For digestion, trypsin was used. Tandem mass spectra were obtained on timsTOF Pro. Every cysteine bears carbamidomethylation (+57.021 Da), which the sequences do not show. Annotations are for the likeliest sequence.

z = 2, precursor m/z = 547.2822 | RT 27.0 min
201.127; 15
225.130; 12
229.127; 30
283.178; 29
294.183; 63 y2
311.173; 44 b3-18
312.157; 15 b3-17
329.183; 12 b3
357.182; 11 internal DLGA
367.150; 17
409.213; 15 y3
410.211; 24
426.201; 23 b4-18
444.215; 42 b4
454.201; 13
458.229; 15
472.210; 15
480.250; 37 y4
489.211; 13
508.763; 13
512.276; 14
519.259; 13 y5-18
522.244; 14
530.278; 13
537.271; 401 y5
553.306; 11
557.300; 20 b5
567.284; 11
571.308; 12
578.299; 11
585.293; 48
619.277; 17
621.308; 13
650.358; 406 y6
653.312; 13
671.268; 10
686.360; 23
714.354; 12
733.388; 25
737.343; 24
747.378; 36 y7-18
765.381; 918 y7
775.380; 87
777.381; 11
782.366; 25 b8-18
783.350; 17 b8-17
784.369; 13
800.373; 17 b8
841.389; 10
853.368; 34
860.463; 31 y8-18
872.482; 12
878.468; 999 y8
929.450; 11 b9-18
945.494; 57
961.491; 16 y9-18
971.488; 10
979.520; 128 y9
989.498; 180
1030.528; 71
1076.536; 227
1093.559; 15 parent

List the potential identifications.
NTLDLGADFK
Match probability: 99%

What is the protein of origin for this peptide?
Lipid-binding serum glycoprotein N-terminal domain-containing protein (L914_04475, W2HC04), residues 110 to 119; it is shared, with other genes numbering 1.

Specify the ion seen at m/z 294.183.
The annotation at m/z 294.183 is y2, which stands for the last 2 residues (FK), charge 1+.